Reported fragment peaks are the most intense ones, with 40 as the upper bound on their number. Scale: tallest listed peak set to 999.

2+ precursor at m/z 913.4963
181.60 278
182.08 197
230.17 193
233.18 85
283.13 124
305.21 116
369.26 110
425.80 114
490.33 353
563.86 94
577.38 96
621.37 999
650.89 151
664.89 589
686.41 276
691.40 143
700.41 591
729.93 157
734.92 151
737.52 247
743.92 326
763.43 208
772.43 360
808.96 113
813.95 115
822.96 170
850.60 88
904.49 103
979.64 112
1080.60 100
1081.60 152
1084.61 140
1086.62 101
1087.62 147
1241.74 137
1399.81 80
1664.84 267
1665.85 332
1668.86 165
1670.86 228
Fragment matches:
621.37  b5++
700.41  b7++
664.89  b6++
772.43  b9++
743.92  b8++
737.52  b1
763.43  b9-H2O++
182.08  y1
822.96  b10++
734.92  b8-H2O++
691.40  b7-H2O++
1241.74  b5
283.13  y2
305.21  tag ion
813.95  b10-H2O++
979.64  b3
904.49  parent-H2O++
850.60  b2
1399.81  b7
Candidate: (+304.21)-K(+304.21)IEFDSASGTY
Posterior probability: 99%
Error: +1.4 ppm | Termini: one end was not made by the enzyme | Order not fixed by the main ion series: F4-D5

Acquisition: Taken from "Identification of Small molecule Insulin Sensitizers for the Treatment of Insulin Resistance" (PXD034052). This one is from Mus musculus. Recorded for this sample: multiplex: pooled TMTpro-16plex channels of mixed experimental conditions. Digested with trypsin. Spectra were recorded on Orbitrap Eclipse using HCD fragmentation.